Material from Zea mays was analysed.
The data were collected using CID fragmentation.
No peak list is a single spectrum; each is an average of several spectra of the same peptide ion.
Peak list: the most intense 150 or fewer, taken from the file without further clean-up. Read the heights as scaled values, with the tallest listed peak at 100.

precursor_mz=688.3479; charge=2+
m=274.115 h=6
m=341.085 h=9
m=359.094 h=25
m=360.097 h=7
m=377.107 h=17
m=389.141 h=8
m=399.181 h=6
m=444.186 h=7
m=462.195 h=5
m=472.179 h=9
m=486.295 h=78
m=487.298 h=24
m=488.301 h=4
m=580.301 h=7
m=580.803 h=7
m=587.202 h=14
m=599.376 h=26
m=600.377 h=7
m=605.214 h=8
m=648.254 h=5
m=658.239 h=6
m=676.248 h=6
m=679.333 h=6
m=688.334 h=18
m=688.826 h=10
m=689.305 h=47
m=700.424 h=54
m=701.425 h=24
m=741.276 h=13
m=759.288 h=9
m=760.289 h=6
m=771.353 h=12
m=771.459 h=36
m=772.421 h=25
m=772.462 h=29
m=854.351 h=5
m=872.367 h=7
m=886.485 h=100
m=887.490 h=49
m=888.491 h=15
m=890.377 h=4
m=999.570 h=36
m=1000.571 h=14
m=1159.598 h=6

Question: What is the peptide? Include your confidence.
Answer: ESC[Carbamidomethyl]LN[Deamidated]ATIPTIR - 99%

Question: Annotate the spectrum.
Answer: 486.295 -> y4; 599.376 -> y5; 700.424 -> y6; 771.459 -> y7; 886.485 -> y8; 999.570 -> y9; 1159.598 -> y10; 580.301 -> y10^2+; 377.107 -> b3; 605.214 -> b5; 676.248 -> b6; 890.377 -> b8; 359.094 -> b3-H2O; 472.179 -> b4-H2O; 587.202 -> b5-H2O; 658.239 -> b6-H2O; 759.288 -> b7-H2O; 872.367 -> b8-H2O; 648.254 -> a6; 679.333 -> p-H2O^2+; 688.334 -> p^2+; 274.115 -> internal C[Carbamidomethyl]L; 389.141 -> internal C[Carbamidomethyl]LN[Deamidated]; 360.097 -> b3-H2O isotope; 487.298 -> y4 isotope; 488.301 -> y4 2nd isotope; 580.803 -> y10^2+ isotope; 600.377 -> y5 isotope; 688.826 -> p^2+ isotope; 701.425 -> y6 isotope; 760.289 -> b7-H2O isotope; 772.462 -> y7 isotope; 887.490 -> y8 isotope; 888.491 -> y8 2nd isotope; 1000.571 -> y9 isotope

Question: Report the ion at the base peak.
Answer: The signal at m/z 886.485 corresponds to y8, namely the last 8 residues (NATIPTIR), charge 1+.

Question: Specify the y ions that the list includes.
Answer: y4, y5, y6, y7, y8, y9 and y10.